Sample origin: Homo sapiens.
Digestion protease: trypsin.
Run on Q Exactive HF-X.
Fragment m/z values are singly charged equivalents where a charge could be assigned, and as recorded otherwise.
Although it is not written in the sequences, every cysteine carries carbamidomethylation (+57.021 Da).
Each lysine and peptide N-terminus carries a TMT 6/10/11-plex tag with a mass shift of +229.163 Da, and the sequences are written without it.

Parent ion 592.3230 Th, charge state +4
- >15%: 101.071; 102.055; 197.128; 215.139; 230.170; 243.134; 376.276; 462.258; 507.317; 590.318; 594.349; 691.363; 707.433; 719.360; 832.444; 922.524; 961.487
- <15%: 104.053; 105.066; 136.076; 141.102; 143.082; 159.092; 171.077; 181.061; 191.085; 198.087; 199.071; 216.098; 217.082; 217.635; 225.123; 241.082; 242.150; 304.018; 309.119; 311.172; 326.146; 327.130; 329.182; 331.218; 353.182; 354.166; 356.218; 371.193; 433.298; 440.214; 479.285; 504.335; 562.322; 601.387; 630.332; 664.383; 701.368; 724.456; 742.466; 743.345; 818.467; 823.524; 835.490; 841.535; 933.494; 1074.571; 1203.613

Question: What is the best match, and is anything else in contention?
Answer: TMQELEIELQSQLSMK
Assignment confidence: firm, 99%
Other possibilities: none found

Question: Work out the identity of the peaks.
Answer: 376.276 = y(1), 507.317 = y(2), 594.349 = y(3), 707.433 = y(4), 835.490 = y(5), 922.524 = y(6), 331.218 = b(1), 462.258 = b(2), 590.318 = b(3), 719.360 = b(4), 832.444 = b(5), 961.487 = b(6), 1074.571 = b(7), 1203.613 = b(8), 818.467 = y(5)-NH3, 562.322 = a(3), 691.363 = a(4), 933.494 = a(6), 198.087 = int QS-H2O, 215.139 = int EL-CO, 216.098 = int QS, 225.123 = int EL-H2O, 242.150 = int LQ, 243.134 = int EL, 311.172 = int LQS-H2O, 329.182 = int LQS, 353.182 = int QEL-H2O, 356.218 = int LEI, 371.193 = int QEL, 101.071 = imm Q, 102.055 = imm E, 104.053 = imm M, 230.170 = cleaved tag

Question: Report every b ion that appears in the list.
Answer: b1, b2, b3, b4, b5, b6, b7 and b8.

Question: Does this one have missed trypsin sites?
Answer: Zero.

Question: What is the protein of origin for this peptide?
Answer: Keratin, type I cytoskeletal 15 (KRT15, P19012), residues 328 to 343.

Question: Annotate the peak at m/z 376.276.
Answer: Ion y(1) is the peak at m/z 376.276: the last residue (K), charge 1+.